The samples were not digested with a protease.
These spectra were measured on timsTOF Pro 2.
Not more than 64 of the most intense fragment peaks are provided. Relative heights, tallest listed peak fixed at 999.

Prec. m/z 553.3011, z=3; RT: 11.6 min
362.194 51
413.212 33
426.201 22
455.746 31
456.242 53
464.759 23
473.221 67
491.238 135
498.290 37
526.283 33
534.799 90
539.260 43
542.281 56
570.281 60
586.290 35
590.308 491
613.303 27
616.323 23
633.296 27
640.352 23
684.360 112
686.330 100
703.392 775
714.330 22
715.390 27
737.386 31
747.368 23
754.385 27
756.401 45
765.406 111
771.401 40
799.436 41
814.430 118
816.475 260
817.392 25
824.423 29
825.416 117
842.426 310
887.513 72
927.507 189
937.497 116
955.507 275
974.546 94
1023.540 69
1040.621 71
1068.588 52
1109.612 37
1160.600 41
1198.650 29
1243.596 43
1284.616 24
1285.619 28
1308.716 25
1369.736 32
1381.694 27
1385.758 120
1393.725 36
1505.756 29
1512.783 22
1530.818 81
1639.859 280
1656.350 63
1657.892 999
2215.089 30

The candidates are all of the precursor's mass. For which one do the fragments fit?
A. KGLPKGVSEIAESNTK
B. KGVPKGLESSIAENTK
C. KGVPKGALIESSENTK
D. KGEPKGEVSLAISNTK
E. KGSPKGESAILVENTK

E (KGSPKGESAILVENTK). Matched fragment ions of the b and y series: 4 for A, 4 for B, 4 for C, 5 for D and 18 for E.

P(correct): 99%
Interpreted peaks: 1657.892: p, 703.392: y6, 590.308: y5, 842.426: b9, 955.507: b10, 816.475: y7, 927.507: a10, 491.238: y4, 1385.758: y13, 814.430: a9, 825.416: b9-NH3, 937.497: b10-H2O, 684.360: b7, 765.406: y15^2, 974.546: y9, 534.799: b11^2, 887.513: y8, 473.221: y4-H2O, 570.281: int. PKGESA, 456.242: int. LVEN, 1068.588: b11, 362.194: y3, 756.401: b15^2, 1160.600: y11, 799.436: y7-NH3, 771.401: b8, 498.290: b5, 1393.725: b14-NH3, 413.212: b9-NH3^2, 526.283: b11-NH3^2, 824.423: b9-H2O, 640.352: b13-NH3^2, 1512.783: y15-NH3